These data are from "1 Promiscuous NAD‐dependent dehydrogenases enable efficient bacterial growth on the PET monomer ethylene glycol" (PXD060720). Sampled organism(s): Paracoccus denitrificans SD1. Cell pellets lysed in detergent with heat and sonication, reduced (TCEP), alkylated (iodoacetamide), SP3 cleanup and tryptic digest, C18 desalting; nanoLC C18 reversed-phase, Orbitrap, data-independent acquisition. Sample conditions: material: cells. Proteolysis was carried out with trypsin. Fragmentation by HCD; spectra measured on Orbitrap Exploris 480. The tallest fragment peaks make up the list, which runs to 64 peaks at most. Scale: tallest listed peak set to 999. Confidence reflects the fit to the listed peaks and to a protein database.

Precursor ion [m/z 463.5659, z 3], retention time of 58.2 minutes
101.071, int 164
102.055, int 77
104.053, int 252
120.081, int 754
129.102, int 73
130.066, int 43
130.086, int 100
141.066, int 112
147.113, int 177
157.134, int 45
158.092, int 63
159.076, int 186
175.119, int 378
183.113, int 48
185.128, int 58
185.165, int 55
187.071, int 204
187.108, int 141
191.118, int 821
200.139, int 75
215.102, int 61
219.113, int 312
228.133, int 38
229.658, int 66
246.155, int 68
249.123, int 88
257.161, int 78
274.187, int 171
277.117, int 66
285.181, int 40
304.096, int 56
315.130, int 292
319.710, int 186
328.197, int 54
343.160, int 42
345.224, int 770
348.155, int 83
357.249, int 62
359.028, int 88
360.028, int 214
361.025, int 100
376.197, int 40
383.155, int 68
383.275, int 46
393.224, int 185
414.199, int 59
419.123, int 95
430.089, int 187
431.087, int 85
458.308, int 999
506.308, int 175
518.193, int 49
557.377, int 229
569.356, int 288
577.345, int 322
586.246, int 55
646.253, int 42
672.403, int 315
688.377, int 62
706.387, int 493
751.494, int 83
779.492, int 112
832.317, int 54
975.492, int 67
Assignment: GEQVDGMDVLAVR (prob. 99%)
Formula: C57H97N17O21S; Monoisotopic mass: 1387.6766 Da; Mass error: -0.5 ppm; Species: Paracoccus denitrificans; Precursor neutral mass: 1387.676 Da
Interpreted peaks:
immonium Q 101.071
immonium E 102.055
immonium M 104.053
internal-LA-CO 157.134
y1-NH3+ 158.092
a2+ 159.076
y1+ 175.119
internal-LA 185.128
b2+ 187.071
internal-VD-CO 187.108
internal-QV-CO 200.139
internal-VD 215.102
internal-QV 228.133
y4++ 229.658
y2-NH3+ 257.161
y2+ 274.187
internal-DGM 304.096
b3+ 315.130
y3-NH3+ 328.197
internal-QVD 343.160
y3+ 345.224
y7-H2O++ 393.224
b4+ 414.199
internal-DGMD 419.123
y4+ 458.308
y5+ 557.377
b6+ 586.246
y6+ 672.403
b8+ 832.317
y9+ 975.492
Likely interfering peptide: AFEAIFAR (2+), giving b2+ 219.113, y2+ 246.155, b3+ 348.155, y4+ 506.308, y5+ 577.345, y6+ 706.387